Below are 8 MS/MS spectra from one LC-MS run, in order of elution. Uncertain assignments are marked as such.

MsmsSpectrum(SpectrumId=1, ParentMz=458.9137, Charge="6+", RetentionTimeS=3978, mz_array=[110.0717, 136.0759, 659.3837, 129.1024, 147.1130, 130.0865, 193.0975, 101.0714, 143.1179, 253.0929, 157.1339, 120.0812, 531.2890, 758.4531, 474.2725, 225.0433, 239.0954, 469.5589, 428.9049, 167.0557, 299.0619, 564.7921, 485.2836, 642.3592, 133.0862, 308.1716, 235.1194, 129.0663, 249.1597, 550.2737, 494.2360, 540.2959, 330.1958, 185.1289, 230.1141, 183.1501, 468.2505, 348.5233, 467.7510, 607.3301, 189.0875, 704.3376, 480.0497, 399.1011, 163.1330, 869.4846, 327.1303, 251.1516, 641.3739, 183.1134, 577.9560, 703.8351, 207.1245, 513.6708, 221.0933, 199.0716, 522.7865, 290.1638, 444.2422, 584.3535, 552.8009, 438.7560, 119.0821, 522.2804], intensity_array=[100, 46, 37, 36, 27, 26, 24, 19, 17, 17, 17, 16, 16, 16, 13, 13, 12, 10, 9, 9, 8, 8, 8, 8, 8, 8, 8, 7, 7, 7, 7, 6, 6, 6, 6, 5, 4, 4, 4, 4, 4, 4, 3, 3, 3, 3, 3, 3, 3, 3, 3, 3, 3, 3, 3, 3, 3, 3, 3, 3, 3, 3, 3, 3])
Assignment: LAGLHDAILRMPHGYDTQVGERGLK picked at isotope +1 (confidence 60%)
Measured neutral mass: 2747.439 Da (M+1 peak)
Annotation:
m/z 101.0714: Q immonium
m/z 110.0717: H immonium
m/z 129.0663: internal AG
m/z 129.1024: y1-H2O
m/z 130.0865: y1-NH3
m/z 136.0759: Y immonium
m/z 147.1130: y1
m/z 157.1339: a2
m/z 185.1289: b2
m/z 193.0975: internal GY-CO
m/z 207.1245: internal PH-CO
m/z 221.0933: internal GY
m/z 230.1141: internal TQ
m/z 235.1194: internal PH
m/z 251.1516: internal LH
m/z 253.0929: internal HD
m/z 308.1716: internal GLH
m/z 330.1958: y6^2+
m/z 584.3535: y5-H2O
m/z 641.3739: y6-H2O
m/z 642.3592: y6-NH3
m/z 659.3837: y6
m/z 758.4531: y7
m/z 869.4846: y8-NH3

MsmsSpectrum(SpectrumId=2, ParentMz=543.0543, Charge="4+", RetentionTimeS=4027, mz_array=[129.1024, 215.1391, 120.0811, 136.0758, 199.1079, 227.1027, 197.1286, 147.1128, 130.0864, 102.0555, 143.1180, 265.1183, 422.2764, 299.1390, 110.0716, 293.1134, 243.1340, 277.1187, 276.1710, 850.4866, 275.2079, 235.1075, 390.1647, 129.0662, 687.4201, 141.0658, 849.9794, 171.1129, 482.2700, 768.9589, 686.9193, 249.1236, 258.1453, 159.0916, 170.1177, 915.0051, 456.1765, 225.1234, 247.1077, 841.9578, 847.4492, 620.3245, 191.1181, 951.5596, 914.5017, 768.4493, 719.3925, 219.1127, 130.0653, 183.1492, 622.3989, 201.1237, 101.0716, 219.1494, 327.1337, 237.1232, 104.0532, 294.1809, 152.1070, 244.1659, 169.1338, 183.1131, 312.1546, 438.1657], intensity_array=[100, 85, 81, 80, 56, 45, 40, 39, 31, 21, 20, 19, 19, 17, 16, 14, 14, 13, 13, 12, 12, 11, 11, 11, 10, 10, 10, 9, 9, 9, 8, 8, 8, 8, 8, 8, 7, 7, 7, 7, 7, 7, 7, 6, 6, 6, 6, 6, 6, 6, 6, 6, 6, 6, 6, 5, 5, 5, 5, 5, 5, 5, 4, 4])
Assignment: ELPEYYELIRKPVDFKK picked at isotope +2 (confidence 99%)
PTMs: none
Calculated mass: 2166.1725 Da
Intensity explained: 76%
From protein: SWI/SNF-related matrix-associated actin-dependent regulator of chromatin subfamily A member 4 (Smarca4, Q3TKT4)
Location: 1459-1475
Taxon: Mus musculus
Measured neutral mass: 2168.188 Da (M+2 peak)
Annotation:
m/z 102.0555: a1
m/z 120.0811: F immonium
m/z 129.1024: y1-H2O
m/z 130.0864: y1-NH3
m/z 136.0758: Y immonium
m/z 147.1128: y1
m/z 169.1338: internal PV-CO
m/z 197.1286: internal PV
m/z 199.1079: internal PE-CO
m/z 215.1391: a2
m/z 225.1234: b2-H2O
m/z 227.1027: internal PE
m/z 243.1340: b2
m/z 265.1183: internal EY-CO
m/z 275.2079: y2
m/z 276.1710: internal FK
m/z 293.1134: internal EY
m/z 299.1390: internal YY-CO
m/z 312.1546: internal PVD
m/z 327.1337: internal YY
m/z 390.1647: internal PEY
m/z 422.2764: y3
m/z 438.1657: internal EYY-H2O
m/z 456.1765: internal EYY
m/z 622.3989: y10^2+
m/z 686.9193: y11^2+
m/z 687.4201: y11^2+ iso1
m/z 768.4493: y12^2+
m/z 849.9794: y13^2+
m/z 850.4866: y13^2+ iso1
m/z 914.5017: y14^2+
m/z 915.0051: y14^2+ iso1

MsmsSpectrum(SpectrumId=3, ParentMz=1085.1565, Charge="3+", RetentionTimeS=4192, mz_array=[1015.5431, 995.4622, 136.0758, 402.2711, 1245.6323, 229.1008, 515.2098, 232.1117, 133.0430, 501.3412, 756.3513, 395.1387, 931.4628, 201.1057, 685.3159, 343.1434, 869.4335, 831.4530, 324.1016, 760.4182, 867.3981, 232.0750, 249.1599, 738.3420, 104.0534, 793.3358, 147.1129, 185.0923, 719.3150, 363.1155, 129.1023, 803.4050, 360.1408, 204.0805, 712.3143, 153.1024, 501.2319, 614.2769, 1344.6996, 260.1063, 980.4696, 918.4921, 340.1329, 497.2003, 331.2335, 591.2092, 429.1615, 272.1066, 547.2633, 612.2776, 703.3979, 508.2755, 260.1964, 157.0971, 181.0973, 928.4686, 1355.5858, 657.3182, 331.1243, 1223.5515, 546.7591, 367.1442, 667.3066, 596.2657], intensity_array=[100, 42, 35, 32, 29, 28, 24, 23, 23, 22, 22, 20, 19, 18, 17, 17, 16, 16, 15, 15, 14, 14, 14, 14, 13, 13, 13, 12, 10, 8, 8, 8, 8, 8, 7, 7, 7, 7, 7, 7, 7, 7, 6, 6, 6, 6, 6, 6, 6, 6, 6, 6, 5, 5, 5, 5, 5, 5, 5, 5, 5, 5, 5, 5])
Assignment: YLGRM(+15.99)TEQPMMC(+57.02)AYC(+57.02)VTEPSAGSDVAAIK picked at isotope +1 (confidence 99%)
PTMs: oxidation on M5, carbamidomethylation on C12 and carbamidomethylation on C15
Calculated mass: 3251.4429 Da
Intensity explained: 78%
From protein: Medium-chain specific acyl-CoA dehydrogenase, mitochondrial (Acadm, P45952)
Location: 145-173
Taxon: Mus musculus
Measured neutral mass: 3252.448 Da (M+1 peak)
Annotation:
m/z 104.0534: M immonium
m/z 129.1023: y1-H2O
m/z 133.0430: C(cam) immonium
m/z 136.0758: Y immonium
m/z 147.1129: y1
m/z 157.0971: internal PS-CO
m/z 185.0923: internal PS
m/z 201.1057: internal PM-CO
m/z 204.0805: internal C(+57.02)A-CO
m/z 229.1008: internal PM
m/z 232.0750: internal C(+57.02)A
m/z 232.1117: internal C(+57.02)V-CO
m/z 249.1599: a2
m/z 260.1063: internal C(+57.02)V
m/z 260.1964: y2
m/z 324.1016: internal YC(+57.02)
m/z 331.1243: internal AGSD
m/z 331.2335: y3
m/z 360.1408: internal PMM
m/z 363.1155: internal MC(+57.02)A
m/z 395.1387: internal C(+57.02)AY
m/z 402.2711: y4
m/z 501.3412: y5
m/z 508.2755: y11^2+
m/z 515.2098: internal PSAGSD
m/z 546.7591: b9^2+
m/z 547.2633: b9^2+ iso1
m/z 591.2092: internal PMMC(+57.02)A
m/z 612.2776: b10^2+
m/z 703.3979: y7
m/z 760.4182: y8
m/z 793.3358: b13^2+
m/z 803.4050: b7-CH4SO
m/z 831.4530: y9
m/z 867.3981: b7
m/z 918.4921: y10
m/z 931.4628: b8-CH4SO
m/z 995.4622: b8
m/z 1015.5431: y11
m/z 1223.5515: b10
m/z 1245.6323: y13
m/z 1344.6996: y14

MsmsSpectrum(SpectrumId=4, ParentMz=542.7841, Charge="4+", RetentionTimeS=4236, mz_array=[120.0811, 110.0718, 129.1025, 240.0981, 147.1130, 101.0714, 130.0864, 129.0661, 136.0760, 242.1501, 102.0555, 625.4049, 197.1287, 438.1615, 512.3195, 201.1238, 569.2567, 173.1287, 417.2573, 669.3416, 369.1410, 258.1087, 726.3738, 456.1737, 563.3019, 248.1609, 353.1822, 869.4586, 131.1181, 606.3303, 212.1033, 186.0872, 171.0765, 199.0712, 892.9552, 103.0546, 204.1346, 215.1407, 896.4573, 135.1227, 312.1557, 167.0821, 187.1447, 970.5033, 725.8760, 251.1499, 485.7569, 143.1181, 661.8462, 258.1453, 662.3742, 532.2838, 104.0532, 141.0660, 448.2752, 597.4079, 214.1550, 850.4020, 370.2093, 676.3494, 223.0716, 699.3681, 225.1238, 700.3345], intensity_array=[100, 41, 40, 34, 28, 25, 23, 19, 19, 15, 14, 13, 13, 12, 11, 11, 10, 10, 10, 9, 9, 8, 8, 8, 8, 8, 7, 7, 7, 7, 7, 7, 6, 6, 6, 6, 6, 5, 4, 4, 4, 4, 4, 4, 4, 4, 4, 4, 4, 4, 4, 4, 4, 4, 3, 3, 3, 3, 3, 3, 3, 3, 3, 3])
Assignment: EQESIIQQLQTSLHDRNK picked at isotope +1 (confidence 90%)
PTMs: none
Calculated mass: 2166.1029 Da
Intensity explained: 45%
From protein: Myomegalin (Pde4dip, Q80YT7)
Location: 575-592
Taxon: Mus musculus
Measured neutral mass: 2167.107 Da (M+1 peak)
Annotation:
m/z 101.0714: Q immonium
m/z 102.0555: a1
m/z 110.0718: H immonium
m/z 129.1025: y1-H2O
m/z 130.0864: y1-NH3
m/z 147.1130: y1
m/z 240.0981: b2-H2O
m/z 258.1087: b2
m/z 369.1410: b3-H2O
m/z 370.2093: internal IQQ
m/z 417.2573: y3
m/z 456.1737: b4-H2O
m/z 485.7569: y8^2+
m/z 532.2838: y4
m/z 569.2567: b5-H2O
m/z 606.3303: y10^2+
m/z 661.8462: y11-NH3^2+
m/z 669.3416: y5
m/z 725.8760: y12-NH3^2+
m/z 726.3738: y12-NH3^2+ iso1
m/z 869.4586: y7
m/z 970.5033: y8

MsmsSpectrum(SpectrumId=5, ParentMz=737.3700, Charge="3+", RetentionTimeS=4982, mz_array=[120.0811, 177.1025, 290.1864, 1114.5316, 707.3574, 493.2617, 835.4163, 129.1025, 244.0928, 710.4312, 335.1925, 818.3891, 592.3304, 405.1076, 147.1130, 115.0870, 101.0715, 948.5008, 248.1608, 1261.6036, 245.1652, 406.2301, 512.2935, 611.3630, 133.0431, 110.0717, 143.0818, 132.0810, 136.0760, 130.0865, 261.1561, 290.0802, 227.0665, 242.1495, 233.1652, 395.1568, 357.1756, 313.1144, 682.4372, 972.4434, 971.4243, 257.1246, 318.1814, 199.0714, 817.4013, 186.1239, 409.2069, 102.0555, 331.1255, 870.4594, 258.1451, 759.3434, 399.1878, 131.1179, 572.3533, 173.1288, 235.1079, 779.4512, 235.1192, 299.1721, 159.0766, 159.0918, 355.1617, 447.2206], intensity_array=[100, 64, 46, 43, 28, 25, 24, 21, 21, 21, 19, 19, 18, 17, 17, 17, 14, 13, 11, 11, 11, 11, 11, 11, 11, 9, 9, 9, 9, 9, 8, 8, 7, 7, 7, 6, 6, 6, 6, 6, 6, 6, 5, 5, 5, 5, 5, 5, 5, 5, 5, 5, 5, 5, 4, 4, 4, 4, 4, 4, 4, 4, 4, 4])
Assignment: AANVRVVC(+57.02)EDFLQDVSASTK picked at isotope +1 (confidence 99%)
PTMs: carbamidomethylation on C8
Calculated mass: 2208.0845 Da
Intensity explained: 68%
From protein: Poly [ADP-ribose] polymerase (Parp1, Q921K2)
Location: 449-468
Taxon: Mus musculus
Measured neutral mass: 2209.088 Da (M+1 peak)
Annotation:
m/z 101.0715: Q immonium
m/z 102.0555: E immonium
m/z 115.0870: a2
m/z 120.0811: F immonium
m/z 129.1025: y1-H2O
m/z 130.0865: y1-NH3
m/z 133.0431: C(cam) immonium
m/z 143.0818: b2
m/z 147.1130: y1
m/z 159.0766: internal SA
m/z 242.1495: internal LQ
m/z 244.0928: internal QD
m/z 248.1608: y2
m/z 257.1246: b3
m/z 258.1451: internal VSA
m/z 290.0802: internal C(+57.02)E
m/z 335.1925: y3
m/z 357.1756: internal LQD
m/z 405.1076: internal C(+57.02)ED
m/z 406.2301: y4
m/z 409.2069: y8-H2O^2+
m/z 493.2617: y5
m/z 512.2935: b5
m/z 592.3304: y6
m/z 611.3630: b6
m/z 682.4372: a7
m/z 707.3574: y7
m/z 710.4312: b7
m/z 817.4013: y8-H2O
m/z 818.3891: y8-NH3
m/z 835.4163: y8
m/z 870.4594: b8
m/z 948.5008: y9
m/z 1114.5316: b10
m/z 1261.6036: b11

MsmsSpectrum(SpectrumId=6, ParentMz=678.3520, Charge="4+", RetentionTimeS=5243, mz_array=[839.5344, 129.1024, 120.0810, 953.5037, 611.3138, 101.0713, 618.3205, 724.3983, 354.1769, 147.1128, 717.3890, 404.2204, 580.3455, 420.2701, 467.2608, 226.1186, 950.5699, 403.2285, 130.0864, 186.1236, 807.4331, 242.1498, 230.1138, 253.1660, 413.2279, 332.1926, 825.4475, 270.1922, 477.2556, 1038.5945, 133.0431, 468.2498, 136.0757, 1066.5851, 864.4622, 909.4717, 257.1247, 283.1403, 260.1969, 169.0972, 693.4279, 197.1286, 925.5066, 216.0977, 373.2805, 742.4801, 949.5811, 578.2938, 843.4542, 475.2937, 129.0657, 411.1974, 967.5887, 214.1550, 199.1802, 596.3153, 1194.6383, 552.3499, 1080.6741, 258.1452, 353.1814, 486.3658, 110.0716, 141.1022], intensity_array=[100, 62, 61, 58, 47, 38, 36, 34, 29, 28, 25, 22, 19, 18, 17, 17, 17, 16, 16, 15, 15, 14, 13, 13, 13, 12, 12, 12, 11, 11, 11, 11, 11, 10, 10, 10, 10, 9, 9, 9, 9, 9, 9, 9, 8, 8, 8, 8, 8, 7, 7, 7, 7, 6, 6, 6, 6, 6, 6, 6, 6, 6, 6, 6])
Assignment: GKPANQLLALRTFC(+57.02)NC(+57.02)FVSQAGQK picked at isotope +2 (confidence 90%)
PTMs: carbamidomethylation on C14 and carbamidomethylation on C16
Calculated mass: 2707.3687 Da
Intensity explained: 37%
From protein: Phospholipase A-2-activating protein (Plaa, P27612)
Location: 650-673
Taxon: Mus musculus
Measured neutral mass: 2709.379 Da (M+2 peak)
Annotation:
m/z 101.0713: Q immonium
m/z 120.0810: F immonium
m/z 129.1024: y1-H2O
m/z 130.0864: y1-NH3
m/z 133.0431: C(cam) immonium
m/z 147.1128: y1
m/z 169.0972: b2-NH3
m/z 186.1236: b2
m/z 226.1186: b5-NH3^2+
m/z 257.1247: internal QAG
m/z 258.1452: y2-NH3
m/z 283.1403: internal PAN
m/z 332.1926: y3
m/z 403.2285: y4
m/z 411.1974: internal PANQ
m/z 596.3153: b6
m/z 618.3205: y6
m/z 717.3890: y7
m/z 864.4622: y8

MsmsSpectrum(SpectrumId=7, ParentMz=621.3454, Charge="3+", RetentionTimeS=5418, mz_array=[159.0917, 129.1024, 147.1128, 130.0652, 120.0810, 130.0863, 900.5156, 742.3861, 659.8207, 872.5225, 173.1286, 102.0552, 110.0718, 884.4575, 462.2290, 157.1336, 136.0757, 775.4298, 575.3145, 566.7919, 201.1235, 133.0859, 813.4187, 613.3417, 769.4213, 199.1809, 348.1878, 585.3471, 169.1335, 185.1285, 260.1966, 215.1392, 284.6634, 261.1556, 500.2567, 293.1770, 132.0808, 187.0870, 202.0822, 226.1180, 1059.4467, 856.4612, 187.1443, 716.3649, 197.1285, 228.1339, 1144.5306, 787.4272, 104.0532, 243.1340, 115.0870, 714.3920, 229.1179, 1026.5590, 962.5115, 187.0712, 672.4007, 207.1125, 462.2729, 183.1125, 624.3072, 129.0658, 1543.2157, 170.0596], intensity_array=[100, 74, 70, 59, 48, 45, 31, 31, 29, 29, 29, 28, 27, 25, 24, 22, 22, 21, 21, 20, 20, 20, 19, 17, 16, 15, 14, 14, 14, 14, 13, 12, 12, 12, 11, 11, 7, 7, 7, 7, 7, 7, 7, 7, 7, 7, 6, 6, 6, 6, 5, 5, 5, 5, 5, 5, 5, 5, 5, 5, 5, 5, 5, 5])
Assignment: LTERTVSLWSLINSNK picked at isotope +1 (confidence 99%)
PTMs: none
Calculated mass: 1860.0105 Da
Intensity explained: 45%
From protein: Myotubularin (Mtm1, Q9Z2C5)
Location: 491-506
Taxon: Mus musculus
Measured neutral mass: 1861.014 Da (M+1 peak)
Annotation:
m/z 102.0552: E immonium
m/z 129.1024: y1-H2O
m/z 130.0863: y1-NH3
m/z 147.1128: y1
m/z 159.0917: W immonium
m/z 187.1443: a2
m/z 197.1285: b2-H2O
m/z 215.1392: b2
m/z 261.1556: y2
m/z 348.1878: y3
m/z 462.2290: y4
m/z 575.3145: y5
m/z 769.4213: b7-H2O
m/z 775.4298: y7
m/z 787.4272: b7
m/z 872.5225: a8
m/z 900.5156: b8

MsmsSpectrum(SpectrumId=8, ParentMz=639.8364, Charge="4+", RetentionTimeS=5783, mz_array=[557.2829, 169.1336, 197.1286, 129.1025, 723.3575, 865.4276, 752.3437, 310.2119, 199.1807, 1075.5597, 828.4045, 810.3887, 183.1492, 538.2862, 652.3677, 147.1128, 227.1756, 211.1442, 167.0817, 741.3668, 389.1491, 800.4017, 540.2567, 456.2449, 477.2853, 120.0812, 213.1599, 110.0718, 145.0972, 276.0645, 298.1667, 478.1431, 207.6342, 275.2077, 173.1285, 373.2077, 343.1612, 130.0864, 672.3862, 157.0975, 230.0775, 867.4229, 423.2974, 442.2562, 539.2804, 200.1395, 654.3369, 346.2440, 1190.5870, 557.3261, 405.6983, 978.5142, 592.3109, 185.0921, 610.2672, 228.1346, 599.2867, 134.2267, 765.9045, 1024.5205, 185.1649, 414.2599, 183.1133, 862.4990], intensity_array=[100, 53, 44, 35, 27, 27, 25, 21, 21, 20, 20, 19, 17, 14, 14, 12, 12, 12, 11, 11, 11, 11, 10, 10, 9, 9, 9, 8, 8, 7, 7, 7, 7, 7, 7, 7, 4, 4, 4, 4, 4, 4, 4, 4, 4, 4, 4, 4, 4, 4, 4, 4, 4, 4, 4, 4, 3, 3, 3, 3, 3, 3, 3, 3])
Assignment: RWVDPSSPVLLNDPILC(+57.02)DMAKK picked at isotope +2 (confidence 99%)
PTMs: carbamidomethylation on C17
Calculated mass: 2553.3084 Da
Intensity explained: 89%
From protein: Aldo-keto reductase family 1, member C19 (Akr1c19, G3X9Y6)
Location: 226-247
Taxon: Mus musculus
Measured neutral mass: 2555.316 Da (M+2 peak)
Annotation:
m/z 129.1025: y1-H2O
m/z 130.0864: y1-NH3
m/z 147.1128: y1
m/z 157.0975: internal PS-CO
m/z 167.0817: internal PS-H2O
m/z 169.1336: internal PV-CO
m/z 183.1492: internal PI-CO
m/z 185.0921: internal PS
m/z 185.1649: internal VL-CO
m/z 197.1286: internal PV
m/z 199.1807: internal LL-CO
m/z 200.1395: internal AK
m/z 211.1442: internal PI
m/z 213.1599: internal VL
m/z 227.1756: internal LL
m/z 228.1346: internal LN
m/z 230.0775: internal ND
m/z 275.2077: y2
m/z 276.0645: internal C(+57.02)D
m/z 310.2119: internal PVL
m/z 343.1612: internal LND
m/z 346.2440: y3
m/z 389.1491: internal LC(+57.02)D
m/z 405.6983: b7-H2O^2+
m/z 414.2599: a3
m/z 423.2974: internal PVLL
m/z 442.2562: b3
m/z 456.2449: internal LLND
m/z 477.2853: y4
m/z 478.1431: internal C(+57.02)DMA
m/z 538.2862: y9^2+
m/z 540.2567: b4-NH3
m/z 557.2829: b4
m/z 592.3109: y5
m/z 599.2867: internal PILC(+57.02)D
m/z 652.3677: internal PVLLND
m/z 654.3369: b5
m/z 723.3575: b6-H2O
m/z 741.3668: b6
m/z 752.3437: y6
m/z 765.9045: y13^2+
m/z 800.4017: a7
m/z 810.3887: b7-H2O
m/z 828.4045: b7
m/z 865.4276: y7
m/z 978.5142: y8
m/z 1024.5205: b9
m/z 1075.5597: y9
m/z 1190.5870: y10

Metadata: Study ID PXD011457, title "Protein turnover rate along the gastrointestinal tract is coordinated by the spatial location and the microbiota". This one is from Mus musculus. Recorded for this sample: fraction: SAX fraction pH 3. Peptides were produced with trypsin as the protease. Fragmented by HCD.